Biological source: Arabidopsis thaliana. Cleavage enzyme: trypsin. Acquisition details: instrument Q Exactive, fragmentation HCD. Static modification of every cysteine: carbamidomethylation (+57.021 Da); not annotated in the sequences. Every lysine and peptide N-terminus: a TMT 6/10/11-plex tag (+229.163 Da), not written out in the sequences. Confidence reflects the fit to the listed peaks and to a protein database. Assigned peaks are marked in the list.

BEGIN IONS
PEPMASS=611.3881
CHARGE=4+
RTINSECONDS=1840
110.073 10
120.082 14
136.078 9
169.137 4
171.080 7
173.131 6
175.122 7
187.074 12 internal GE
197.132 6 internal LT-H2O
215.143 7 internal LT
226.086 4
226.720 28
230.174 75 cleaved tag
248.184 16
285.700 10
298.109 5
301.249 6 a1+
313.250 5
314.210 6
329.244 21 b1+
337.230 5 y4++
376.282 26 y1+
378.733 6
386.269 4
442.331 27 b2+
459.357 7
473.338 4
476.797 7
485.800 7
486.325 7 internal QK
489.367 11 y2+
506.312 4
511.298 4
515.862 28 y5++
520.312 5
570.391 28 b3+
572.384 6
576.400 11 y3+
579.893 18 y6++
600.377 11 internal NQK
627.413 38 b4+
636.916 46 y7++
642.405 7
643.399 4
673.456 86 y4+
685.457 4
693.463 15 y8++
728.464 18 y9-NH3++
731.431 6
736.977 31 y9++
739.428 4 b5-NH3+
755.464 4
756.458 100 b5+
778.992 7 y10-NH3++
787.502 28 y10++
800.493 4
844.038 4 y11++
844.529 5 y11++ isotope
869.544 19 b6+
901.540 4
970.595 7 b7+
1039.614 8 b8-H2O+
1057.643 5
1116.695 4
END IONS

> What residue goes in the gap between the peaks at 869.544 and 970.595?
Here the gap is 101.051, a match for threonine (T) with its residue mass of 101.048.

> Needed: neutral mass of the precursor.
Mass (neutral) 2441.523 Da, computed as (m/z − 1.00728) × 4.

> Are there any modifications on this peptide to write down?
No modifications to list.

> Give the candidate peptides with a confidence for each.
VIQGELTSLNQKPSLK (high, 99%)

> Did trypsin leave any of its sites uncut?
Count: 0.

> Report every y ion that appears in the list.
y1, y2, y3, y4, y5, y6, y7, y8, y9, y10 and y11.